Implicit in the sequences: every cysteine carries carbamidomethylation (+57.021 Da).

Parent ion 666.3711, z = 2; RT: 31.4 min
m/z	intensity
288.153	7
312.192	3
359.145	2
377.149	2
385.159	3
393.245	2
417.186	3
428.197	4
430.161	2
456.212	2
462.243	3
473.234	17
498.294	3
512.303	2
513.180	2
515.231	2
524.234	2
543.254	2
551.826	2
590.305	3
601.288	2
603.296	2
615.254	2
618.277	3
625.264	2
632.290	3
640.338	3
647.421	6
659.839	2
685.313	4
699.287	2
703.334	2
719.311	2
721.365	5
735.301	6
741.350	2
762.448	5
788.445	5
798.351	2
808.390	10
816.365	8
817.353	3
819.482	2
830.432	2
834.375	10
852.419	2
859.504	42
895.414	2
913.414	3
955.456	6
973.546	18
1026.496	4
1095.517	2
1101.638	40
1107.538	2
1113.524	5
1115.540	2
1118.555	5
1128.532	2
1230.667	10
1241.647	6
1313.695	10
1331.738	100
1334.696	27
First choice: TEKNPDFIVIR
Posterior probability: 99%
Molecular formula: C60H98N16O18
Theoretical neutral mass: 1330.7245 Da
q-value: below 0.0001
Protein: Aminopeptidase (SAMN05444388_11423, A0A1M5UJM0)
Protein positions: 101-111
Precursor neutral mass: 1330.728 Da
Stretches of unproven order: T1-E2, F7-R11
Assigned peaks:
- 859.50: y7
- 1101.64: y9
- 973.55: y8
- 473.23: b4
- 647.42: y5
- 762.45: y6
- 685.31: b6
- 456.21: b4-NH3

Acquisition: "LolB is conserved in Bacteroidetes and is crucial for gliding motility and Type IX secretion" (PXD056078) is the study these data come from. The analysed material came from Flavobacterium johnsoniae. Digestion: trypsin. Run on timsTOF Pro.